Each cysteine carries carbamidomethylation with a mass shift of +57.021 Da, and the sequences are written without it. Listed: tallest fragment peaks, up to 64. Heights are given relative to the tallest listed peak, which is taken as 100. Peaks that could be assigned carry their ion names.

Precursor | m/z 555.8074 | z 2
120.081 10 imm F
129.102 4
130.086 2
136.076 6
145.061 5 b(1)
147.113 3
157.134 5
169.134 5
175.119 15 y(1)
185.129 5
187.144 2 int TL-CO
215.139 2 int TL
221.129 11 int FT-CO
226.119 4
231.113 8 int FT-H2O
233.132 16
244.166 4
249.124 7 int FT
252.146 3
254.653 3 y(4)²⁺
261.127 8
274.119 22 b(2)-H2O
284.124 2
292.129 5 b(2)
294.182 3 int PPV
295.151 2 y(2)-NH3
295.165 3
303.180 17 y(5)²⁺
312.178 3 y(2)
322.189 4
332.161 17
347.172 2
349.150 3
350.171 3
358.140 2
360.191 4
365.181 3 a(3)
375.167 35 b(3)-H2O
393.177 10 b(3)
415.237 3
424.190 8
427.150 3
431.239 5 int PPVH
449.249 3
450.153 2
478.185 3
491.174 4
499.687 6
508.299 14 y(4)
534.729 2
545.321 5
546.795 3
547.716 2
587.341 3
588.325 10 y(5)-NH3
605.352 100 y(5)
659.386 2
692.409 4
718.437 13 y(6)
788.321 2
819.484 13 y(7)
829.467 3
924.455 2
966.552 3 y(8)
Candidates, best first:
#1 [Carbamyl]-TFTLPPVHR, 0.99
Mods: carbamylation on the N-terminus
Monoisotopic mass: 1109.5982 Da
Error: +1.9 ppm
Bonds covered: 7 of 8
Organism: Homo sapiens
Neutral mass: 1109.600 Da
Stretches of unproven order: P6-V7

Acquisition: The origin of the sample is Homo sapiens. Experimental condition: clinical group: histologically normal; time: adult; material: monocytes; extract: basic reversed-phase peptide fractionation; method: basic reversed-phase fractionation, LTQ Orbitrap Elite; fraction: 23. MS/MS fragmentation: HCD.